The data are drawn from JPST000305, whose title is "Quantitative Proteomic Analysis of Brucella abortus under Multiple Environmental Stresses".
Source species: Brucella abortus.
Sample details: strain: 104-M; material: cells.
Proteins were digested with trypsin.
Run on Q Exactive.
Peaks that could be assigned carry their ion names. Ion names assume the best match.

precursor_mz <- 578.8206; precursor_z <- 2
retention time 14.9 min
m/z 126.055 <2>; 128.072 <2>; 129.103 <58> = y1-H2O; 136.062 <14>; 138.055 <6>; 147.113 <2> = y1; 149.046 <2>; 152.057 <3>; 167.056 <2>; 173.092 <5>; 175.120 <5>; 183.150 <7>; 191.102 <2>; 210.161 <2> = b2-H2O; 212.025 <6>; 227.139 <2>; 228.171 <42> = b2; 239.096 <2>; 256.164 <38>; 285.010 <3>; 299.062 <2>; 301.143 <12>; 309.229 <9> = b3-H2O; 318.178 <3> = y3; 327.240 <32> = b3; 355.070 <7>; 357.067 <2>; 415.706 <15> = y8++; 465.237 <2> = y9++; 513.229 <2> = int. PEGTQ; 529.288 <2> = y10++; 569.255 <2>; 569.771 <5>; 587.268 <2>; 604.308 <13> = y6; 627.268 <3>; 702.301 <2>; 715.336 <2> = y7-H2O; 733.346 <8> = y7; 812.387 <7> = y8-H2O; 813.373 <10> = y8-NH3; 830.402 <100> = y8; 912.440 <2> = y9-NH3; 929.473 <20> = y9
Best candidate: VKVPEGTQNGK, probability 0.99
Mods: none; Theoretical neutral mass: 1155.6248 Da; Explained intensity: 70%; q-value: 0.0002; Source protein: Chaperone protein DnaJ (dnaJ, Q57AD6); Location: 296-306; Residues the ladder does not order: G6-Q8, N9-G10